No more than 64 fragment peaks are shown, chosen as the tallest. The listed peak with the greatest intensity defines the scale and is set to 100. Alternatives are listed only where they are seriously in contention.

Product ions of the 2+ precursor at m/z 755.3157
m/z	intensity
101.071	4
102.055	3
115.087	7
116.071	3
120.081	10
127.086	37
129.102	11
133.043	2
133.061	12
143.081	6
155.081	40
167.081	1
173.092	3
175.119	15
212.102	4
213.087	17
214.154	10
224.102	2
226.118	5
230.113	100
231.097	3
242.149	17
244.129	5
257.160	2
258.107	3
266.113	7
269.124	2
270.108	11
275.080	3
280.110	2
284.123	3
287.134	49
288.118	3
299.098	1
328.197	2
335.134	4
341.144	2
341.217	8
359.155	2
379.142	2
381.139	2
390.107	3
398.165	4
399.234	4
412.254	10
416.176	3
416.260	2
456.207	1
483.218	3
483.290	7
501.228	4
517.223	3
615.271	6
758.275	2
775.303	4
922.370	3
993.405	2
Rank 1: AADKDNC(+57.02)FATEGPN
Est. probability: 0.99
Chemical formula: C61H92N18O25S | Theoretical neutral mass: 1508.6202 Da | Matched intensity: 76% | Backbone bonds with an ion: 11 of 13 | Protein: Albumin (Alb, P02770) | Specificity: one end was not made by the enzyme | Stretches of unproven order: K4-D5
Fragment assignments:
E immonium	102.055
a2	115.087
F immonium	120.081
int GP-CO	127.086
C(cam) immonium	133.043
y1	133.061
b2	143.081
int GP	155.081
int AT	173.092
y2-H2O	212.102
y2-NH3	213.087
y2	230.113
int TE	231.097
int DK	244.129
b3	258.107
int EGP-H2O	266.113
y3-H2O	269.124
y3-NH3	270.108
int NC(+57.02)	275.080
int EGP	284.123
y3	287.134
int TEG	288.118
int DKD	359.155
int C(+57.02)FA	379.142
int DNC(+57.02)	390.107
y4-H2O	398.165
y4	416.176
b5-H2O	483.218
b5	501.228
y5	517.223
b6	615.271
b7-NH3	758.275
b7	775.303
b8	922.370
b9	993.405

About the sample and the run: This one is from Rattus norvegicus. Experimental condition: method: nanoLC-MS/MS, data-dependent acquisition, label-free. Digestion: trypsin.